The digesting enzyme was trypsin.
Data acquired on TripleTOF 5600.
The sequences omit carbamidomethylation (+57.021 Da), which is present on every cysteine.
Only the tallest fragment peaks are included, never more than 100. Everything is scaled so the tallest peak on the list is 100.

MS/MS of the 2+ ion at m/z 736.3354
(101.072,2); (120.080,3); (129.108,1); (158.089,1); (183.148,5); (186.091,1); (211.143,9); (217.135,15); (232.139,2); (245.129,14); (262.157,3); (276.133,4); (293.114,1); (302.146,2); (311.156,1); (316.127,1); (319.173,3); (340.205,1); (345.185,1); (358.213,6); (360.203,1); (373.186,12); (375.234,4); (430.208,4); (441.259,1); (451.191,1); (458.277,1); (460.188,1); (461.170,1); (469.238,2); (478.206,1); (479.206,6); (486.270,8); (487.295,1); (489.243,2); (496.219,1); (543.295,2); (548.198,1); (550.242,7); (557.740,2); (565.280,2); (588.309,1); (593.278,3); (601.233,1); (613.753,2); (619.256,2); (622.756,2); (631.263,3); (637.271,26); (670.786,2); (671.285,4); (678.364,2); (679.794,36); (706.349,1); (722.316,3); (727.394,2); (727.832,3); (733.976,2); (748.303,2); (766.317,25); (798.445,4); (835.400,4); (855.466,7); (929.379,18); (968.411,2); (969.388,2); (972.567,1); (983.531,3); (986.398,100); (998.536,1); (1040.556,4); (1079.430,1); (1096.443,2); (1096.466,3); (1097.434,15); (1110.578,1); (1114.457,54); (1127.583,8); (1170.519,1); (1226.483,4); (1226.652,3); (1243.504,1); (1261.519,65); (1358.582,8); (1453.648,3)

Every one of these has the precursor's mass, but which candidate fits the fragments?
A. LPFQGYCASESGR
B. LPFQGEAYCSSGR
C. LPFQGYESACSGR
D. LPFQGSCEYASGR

(C)

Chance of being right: 99%
Matched peaks: 232.139 -> y2, 319.173 -> y3, 479.206 -> y4, 550.242 -> y5, 637.271 -> y6, 766.317 -> y7, 929.379 -> y8, 986.398 -> y9, 1114.457 -> y10, 557.740 -> y10^2+, 1261.519 -> y11, 631.263 -> y11^2+, 1358.582 -> y12, 679.794 -> y12^2+, 211.143 -> b2, 358.213 -> b3, 486.270 -> b4, 543.295 -> b5, 706.349 -> b6, 835.400 -> b7, 302.146 -> y3-NH3, 619.256 -> y6-H2O, 748.303 -> y7-H2O, 1096.443 -> y10-H2O, 1097.434 -> y10-NH3, 1243.504 -> y11-H2O, 622.756 -> y11-NH3^2+, 670.786 -> y12-H2O^2+, 671.285 -> y12-NH3^2+, 340.205 -> b3-H2O, 469.238 -> b4-NH3, 183.148 -> a2, 458.277 -> a4, 678.364 -> a6, 727.832 -> prec-NH3^2+, 217.135 -> internal PF-CO, 245.129 -> internal PF, 276.133 -> internal FQ, 293.114 -> internal YE, 373.186 -> internal PFQ, 430.208 -> internal PFQG, 496.219 -> internal FQGY, 722.316 -> internal PFQGYE, 101.072 -> imm Q, 120.080 -> imm F